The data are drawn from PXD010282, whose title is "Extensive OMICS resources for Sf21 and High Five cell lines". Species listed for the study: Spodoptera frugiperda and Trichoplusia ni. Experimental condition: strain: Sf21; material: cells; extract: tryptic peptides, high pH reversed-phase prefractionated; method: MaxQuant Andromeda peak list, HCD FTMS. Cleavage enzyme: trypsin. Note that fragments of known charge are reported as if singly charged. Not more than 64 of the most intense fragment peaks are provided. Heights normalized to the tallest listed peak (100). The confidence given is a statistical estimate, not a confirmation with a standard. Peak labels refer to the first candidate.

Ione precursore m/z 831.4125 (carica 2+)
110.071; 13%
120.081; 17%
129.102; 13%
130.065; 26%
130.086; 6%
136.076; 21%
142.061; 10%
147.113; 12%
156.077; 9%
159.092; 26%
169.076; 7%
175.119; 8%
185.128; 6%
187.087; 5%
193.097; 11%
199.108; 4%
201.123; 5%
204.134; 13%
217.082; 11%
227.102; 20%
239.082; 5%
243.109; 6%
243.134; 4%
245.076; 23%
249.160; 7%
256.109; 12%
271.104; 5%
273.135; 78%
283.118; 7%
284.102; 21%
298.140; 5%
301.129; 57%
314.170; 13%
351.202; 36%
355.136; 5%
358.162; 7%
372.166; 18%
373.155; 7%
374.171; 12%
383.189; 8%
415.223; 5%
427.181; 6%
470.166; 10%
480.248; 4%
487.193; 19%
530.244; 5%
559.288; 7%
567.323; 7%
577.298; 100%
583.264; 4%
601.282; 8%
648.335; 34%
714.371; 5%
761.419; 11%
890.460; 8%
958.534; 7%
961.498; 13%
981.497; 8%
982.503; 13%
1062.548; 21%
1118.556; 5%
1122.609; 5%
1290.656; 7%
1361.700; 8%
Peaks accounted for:
* 147.113 = y1 +K
* 204.134 = y2 +G
* 351.202 = y3 +F
* 480.248 = y4 +E
* 577.298 = y5 +P
* 648.335 = y6 +A
* 761.419 = y7 +I
* 890.460 = y8 +E
* 961.498 = y9 +A
* 1062.548 = y10 +T
* 1290.656 = y12 +DI
* 1361.700 = y13 +A
* 301.129 = b2 +NW
* 372.166 = b3 +A
* 487.193 = b4 +D
* 129.102 = y1-H2O
* 130.086 = y1-NH3
* 559.288 = y5-H2O
* 283.118 = b2-H2O
* 284.102 = b2-NH3
* 355.136 = b3-NH3
* 470.166 = b4-NH3
* 273.135 = a2
* 185.128 = IA internal
* 199.108 = PE-CO internal
* 227.102 = PE internal
* 243.134 = EI internal
* 298.140 = APE internal
* 314.170 = AEI internal
* 374.171 = PEF internal
* 120.081 = imm(F)
* 159.092 = imm(W)
Candidate peptides:
#1 NWADITAEIAPEFGK	99%
Molecular formula: C76H112N18O24
Calculated monoisotopic mass: 1660.8097 Da
Cleavages seen: 13 of 14
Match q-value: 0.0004
Order not fixed by the main ion series: N1-W2